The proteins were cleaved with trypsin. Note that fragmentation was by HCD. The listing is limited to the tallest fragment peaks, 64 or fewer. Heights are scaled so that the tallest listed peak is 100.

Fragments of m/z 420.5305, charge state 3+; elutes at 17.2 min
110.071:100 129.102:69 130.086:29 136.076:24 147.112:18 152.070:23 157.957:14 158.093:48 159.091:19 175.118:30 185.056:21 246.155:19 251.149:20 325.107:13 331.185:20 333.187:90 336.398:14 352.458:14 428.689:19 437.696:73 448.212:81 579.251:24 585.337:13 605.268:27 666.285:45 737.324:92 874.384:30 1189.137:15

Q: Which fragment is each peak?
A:
imm. H	110.071
a2	158.093
y1	175.118
y2	246.155
int(IH)	251.149
y3	333.187
y8-18^2	428.689
y8^2	437.696
y4	448.212
y5	579.251
y6	666.285
y7	737.324
y8	874.384

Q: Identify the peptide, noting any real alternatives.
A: NASIHASMDSAR
Confidence in the match: 99%